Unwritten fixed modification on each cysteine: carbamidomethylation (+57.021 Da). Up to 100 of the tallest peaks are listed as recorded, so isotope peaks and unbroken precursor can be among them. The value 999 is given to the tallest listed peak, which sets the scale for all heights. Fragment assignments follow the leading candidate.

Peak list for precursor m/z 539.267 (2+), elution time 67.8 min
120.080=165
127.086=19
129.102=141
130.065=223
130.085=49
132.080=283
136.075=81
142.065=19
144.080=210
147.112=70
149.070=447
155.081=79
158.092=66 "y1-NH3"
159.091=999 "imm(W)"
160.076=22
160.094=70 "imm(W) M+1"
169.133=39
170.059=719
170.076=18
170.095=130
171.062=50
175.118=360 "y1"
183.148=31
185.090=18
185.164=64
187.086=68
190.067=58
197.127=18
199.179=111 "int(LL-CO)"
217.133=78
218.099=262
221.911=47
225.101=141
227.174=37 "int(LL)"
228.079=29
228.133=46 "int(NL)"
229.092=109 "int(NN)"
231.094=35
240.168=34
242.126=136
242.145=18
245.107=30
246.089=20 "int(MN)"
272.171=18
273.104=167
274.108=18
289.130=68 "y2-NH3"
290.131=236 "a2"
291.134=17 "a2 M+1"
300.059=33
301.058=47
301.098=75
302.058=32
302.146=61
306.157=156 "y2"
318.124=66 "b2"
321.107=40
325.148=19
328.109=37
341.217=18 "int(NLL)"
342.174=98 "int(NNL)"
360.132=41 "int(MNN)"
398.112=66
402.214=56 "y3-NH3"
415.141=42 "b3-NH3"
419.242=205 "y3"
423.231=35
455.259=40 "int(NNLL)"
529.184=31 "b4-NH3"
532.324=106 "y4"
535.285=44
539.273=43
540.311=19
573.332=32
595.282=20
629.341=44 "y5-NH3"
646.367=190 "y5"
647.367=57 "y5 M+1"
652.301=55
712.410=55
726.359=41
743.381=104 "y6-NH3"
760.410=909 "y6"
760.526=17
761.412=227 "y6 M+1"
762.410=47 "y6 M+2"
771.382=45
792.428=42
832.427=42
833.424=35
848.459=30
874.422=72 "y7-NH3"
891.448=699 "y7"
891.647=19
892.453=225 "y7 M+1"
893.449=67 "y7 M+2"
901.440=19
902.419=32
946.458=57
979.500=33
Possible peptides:
* WMNNLLMR | confident, 99%
PTMs: none | Chemical formula: C47H76N14O11S2 | Backbone bonds with an ion: 7 of 7 | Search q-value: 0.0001 | Neutral mass: 1076.519 Da

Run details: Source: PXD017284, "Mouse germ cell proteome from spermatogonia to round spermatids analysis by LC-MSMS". The sample derives from Mus musculus. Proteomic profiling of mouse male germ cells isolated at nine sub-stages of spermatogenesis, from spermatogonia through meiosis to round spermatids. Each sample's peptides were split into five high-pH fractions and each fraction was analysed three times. Conditions of this sample: material: male germ cells; fraction: fraction 5. Protease used: trypsin. Fragmentation by HCD; spectra measured on Q Exactive HF.